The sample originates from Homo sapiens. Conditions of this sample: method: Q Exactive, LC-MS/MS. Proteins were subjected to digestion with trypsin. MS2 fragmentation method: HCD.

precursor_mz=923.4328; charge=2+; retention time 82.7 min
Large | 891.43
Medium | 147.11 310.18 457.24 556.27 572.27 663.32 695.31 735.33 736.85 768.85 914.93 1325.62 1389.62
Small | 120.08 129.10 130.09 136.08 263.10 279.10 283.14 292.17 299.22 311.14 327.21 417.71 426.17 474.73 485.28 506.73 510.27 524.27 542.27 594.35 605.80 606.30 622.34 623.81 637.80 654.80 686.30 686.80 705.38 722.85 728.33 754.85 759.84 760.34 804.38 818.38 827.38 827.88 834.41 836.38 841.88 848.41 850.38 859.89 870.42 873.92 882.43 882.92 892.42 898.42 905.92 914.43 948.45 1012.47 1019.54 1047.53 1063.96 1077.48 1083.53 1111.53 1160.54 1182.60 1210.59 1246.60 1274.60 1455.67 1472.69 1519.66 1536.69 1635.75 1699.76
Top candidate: GLRGTHM(+15.99)ENVYDFYK
Certainty: almost certain, 99%
Modified residues: oxidation on M7
Calculated mass: 1844.8516 Da
Backbone bonds with an ion: 10 of 14
Protein match: Hydroxymethylglutaryl-CoA synthase, mitochondrial (HMGCS2, P54868)
Position in protein: 229-243
Species: Homo sapiens
Annotation:
- 891.43: precursor-CH4SO++
- 695.31: b12++
- 457.24: y3
- 310.18: y2
- 768.85: b13++
- 1389.62: b12
- 147.11: y1
- 1325.62: b12-CH4SO
- 914.93: precursor-NH3++
- 572.27: y4
- 556.27: b10++
- 735.33: y5
- 850.38: b14++
- 506.73: b9++
- 129.10: y1-H2O
- 136.08: immonium Y
- 594.35: a6
- 914.43: precursor-H2O++
- 130.09: y1-NH3
- 622.34: b6
- 1536.69: b13
- 1274.60: b11
- 1111.53: b10
- 1472.69: b13-CH4SO
- 834.41: y6
- 327.21: b3
- 120.08: immonium F
- 948.45: y7
- 637.80: b11++
- 1047.53: b10-CH4SO
- 1210.59: b11-CH4SO
- 686.80: b12-NH3++
- 898.42: b8
- 292.17: y2-H2O
- 283.14: internal FY-CO
- 1083.53: a10
- 485.28: b5
- 426.17: internal YDF
- 760.34: y12++
- 1012.47: b9
- 686.30: b12-H2O++
- 1635.75: b14-CH4SO
- 1519.66: y12
- 1699.76: b14
- 705.38: b7-CH4SO
- 759.84: b13-H2O++
- 870.42: a8
- 728.33: y12-CH4SO++
- 1246.60: a11
- 279.10: internal YD
- 299.22: a3
- 263.10: internal DF
- 311.14: internal FY